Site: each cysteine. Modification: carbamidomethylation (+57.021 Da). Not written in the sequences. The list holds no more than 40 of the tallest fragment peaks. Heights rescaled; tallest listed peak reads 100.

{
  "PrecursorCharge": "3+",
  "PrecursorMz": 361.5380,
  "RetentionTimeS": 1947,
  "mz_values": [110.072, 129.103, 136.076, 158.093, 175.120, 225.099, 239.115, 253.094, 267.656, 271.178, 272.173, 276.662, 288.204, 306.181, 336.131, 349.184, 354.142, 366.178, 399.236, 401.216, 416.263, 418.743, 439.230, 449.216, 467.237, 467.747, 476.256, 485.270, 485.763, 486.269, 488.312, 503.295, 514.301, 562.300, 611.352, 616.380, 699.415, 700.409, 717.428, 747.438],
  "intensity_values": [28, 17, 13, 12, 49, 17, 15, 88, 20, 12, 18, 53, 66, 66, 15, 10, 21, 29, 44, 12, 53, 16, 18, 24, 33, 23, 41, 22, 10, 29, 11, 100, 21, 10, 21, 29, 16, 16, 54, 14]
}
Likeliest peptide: LDHTLSQIR
How sure: secure
Modified residues: none
Elemental formula: C46H79N15O15
Calculated mass: 1081.5880 Da
Intensity explained: 69%
Neutral mass: 1081.592 Da
Labelled peaks:
503.295 y4
253.094 int. DH
288.204 y2
717.428 y6
416.263 y3
175.120 y1
399.236 y3-NH3
476.256 y8-H2O(2+)
486.269 y4-NH3
366.178 b3
616.380 y5
110.072 H immonium
449.216 b4-H2O
354.142 int. DHT
439.230 int. HTLS
225.099 int. DH-CO
699.415 y6-H2O
700.409 y6-NH3
418.743 y7-H2O(2+)
336.131 int. DHT-H2O
239.115 int. HT
271.178 y2-NH3
158.093 y1-NH3
562.300 b5-H2O

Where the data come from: The sample was taken from Homo sapiens. Proteolysis was carried out with trypsin. Fragmentation = HCD.